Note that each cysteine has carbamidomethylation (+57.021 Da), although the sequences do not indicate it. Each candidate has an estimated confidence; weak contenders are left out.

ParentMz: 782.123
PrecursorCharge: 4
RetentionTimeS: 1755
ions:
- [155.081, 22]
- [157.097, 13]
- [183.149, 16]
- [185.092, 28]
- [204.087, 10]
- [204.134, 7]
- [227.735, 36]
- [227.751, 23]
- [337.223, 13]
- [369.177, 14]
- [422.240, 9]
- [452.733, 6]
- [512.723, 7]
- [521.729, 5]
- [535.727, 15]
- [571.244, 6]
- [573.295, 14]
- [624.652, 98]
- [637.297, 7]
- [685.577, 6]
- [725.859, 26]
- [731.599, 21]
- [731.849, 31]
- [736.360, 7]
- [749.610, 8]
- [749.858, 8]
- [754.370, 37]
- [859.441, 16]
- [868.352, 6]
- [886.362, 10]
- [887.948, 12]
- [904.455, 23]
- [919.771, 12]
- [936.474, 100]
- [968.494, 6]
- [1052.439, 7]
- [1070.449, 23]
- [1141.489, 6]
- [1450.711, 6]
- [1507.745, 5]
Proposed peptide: [Acetyl]-AAPSPSGGGGSGGGGGTPGPIGPPASGHPAVSSMQGK
Reliability: 0.90
Formula: C130H205N41O47S
Calculated monoisotopic mass: 3124.4632 Da
Share of listed intensity explained: 64%
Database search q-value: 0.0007
Residues the ladder does not order: A1-A2, P3-S4, P5-T17, P20-I21, P23-H28, P29-A30, S32-Q35, G36-K37
Ion assignments: y2 at 204.134; y6 at 637.297; y7 at 736.360; y9 at 904.455; y9++ at 452.733; y15 at 1450.711; y15++ at 725.859; y16 at 1507.745; y16++ at 754.370; y18++ at 859.441; y18+++ at 573.295; y19++ at 887.948; y20++ at 936.474; y20+++ at 624.652; y33+++ at 919.771; b2 at 185.092; b4 at 369.177; a2 at 157.097; int(PG) at 155.081; int(PGPIG) at 422.240

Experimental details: Protease for the digest: trypsin. Ion dissociation was performed by HCD.